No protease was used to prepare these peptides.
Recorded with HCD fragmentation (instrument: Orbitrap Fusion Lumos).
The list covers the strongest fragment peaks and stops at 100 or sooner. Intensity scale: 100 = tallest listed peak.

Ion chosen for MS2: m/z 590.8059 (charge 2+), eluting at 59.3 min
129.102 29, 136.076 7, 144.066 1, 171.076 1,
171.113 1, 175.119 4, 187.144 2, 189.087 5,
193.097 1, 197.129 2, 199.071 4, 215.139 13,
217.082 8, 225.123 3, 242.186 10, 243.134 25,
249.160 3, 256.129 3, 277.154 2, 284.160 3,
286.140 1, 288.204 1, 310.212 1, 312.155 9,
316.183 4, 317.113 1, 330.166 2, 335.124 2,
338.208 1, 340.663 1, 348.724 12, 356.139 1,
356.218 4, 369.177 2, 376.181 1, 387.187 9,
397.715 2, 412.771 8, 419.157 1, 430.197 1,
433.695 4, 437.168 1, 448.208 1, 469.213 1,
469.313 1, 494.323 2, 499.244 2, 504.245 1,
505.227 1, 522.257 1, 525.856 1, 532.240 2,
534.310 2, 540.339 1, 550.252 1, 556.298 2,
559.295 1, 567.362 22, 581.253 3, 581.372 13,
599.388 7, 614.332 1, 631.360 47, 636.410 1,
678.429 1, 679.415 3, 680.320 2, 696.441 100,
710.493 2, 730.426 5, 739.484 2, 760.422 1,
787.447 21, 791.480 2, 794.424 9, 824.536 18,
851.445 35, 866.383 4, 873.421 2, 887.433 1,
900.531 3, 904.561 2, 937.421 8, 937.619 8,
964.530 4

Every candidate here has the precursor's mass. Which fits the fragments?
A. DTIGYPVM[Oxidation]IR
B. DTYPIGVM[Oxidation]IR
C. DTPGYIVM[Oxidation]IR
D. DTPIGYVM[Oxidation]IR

It's A: DTIGYPVM[Oxidation]IR. Looking at matched b and y ions, we get 13 for A, 5 for B, 5 for C and 5 for D.

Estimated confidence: high, 99%
Ions assigned: 136.08 -> imm Y, 175.12 -> y1, 189.09 -> a2, 199.07 -> b2-H2O, 217.08 -> b2, 288.20 -> y2, 312.16 -> b3-H2O, 316.18 -> y5++, 330.17 -> b3, 369.18 -> b4-H2O, 387.19 -> b4, 397.72 -> y6++, 522.26 -> a5, 532.24 -> b5-H2O, 534.31 -> y4, 550.25 -> b5, 567.36 -> y5-CH4SO, 614.33 -> y5-NH3, 631.36 -> y5, 730.43 -> y6-CH4SO, 787.45 -> y7-CH4SO, 794.42 -> y6, 851.45 -> y7, 900.53 -> y8-CH4SO, 964.53 -> y8